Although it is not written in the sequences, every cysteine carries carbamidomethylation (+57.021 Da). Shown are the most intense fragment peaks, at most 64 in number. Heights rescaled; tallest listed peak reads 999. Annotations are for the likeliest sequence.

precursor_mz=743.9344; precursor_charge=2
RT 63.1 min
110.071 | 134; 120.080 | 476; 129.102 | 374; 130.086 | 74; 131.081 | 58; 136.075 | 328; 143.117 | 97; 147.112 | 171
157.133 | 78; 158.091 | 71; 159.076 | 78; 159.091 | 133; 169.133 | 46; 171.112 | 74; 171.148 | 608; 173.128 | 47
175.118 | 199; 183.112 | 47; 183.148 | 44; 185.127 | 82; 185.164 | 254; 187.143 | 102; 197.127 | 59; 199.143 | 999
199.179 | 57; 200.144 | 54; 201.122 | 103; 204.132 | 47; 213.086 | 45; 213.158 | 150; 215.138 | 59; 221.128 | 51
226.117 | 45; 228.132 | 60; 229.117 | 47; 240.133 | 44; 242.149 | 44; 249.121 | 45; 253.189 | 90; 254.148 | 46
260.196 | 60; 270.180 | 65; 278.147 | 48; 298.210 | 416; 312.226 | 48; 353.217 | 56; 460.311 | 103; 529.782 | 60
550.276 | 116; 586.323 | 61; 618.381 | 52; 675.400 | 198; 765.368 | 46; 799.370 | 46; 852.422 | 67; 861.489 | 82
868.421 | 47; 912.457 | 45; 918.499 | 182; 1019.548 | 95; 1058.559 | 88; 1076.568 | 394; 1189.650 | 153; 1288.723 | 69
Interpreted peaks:
- y1 +K, 147.112
- y2 +L, 260.196
- y4 +SL, 460.311
- y6 +SA, 618.381
- y7 +G, 675.400
- y9 +GW, 918.499
- y10 +T, 1019.548
- y11 +G, 1076.568
- y12 +L, 1189.650
- y13 +V, 1288.723
- b2 +VV, 199.143
- b3 +V, 298.210
- y1-18, 129.102
- y1-17, 130.086
- y11-18, 1058.559
- y11-18^2, 529.782
- y12-18^2, 586.323
- a2, 171.148
- int GT-28, 131.081
- int LG-28, 143.117
- int GT, 159.076
- int LG, 171.112
- int SL-28, 173.128
- int SL-18, 183.112
- int VL-28, 185.164
- int SL, 201.122
- int VL, 213.158
- int VLG, 270.180
- int VVL, 312.226
- immonium W, 159.091
- b2 iso1, 200.144
Likeliest peptide: VVVLGTGWGSASLLK (secure, 99%)
PTMs: none
Calculated mass: 1485.8555 Da
Matched intensity: 65%
Bond coverage: 10 of 14
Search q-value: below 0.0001
From protein: NADH:ubiquinone reductase (non-electrogenic) (PTTT1_LOCUS53510, A0A8J9TFD5)
Residues: 176-190
Order taken from the database: G7-W8, S10-A11, S12-L13

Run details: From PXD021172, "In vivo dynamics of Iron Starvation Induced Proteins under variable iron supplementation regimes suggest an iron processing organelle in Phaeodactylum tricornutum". Taxon: Phaeodactylum tricornutum. Recorded for this sample: material: cells. The proteins were cleaved with trypsin. Instrument for these spectra: Q Exactive Plus.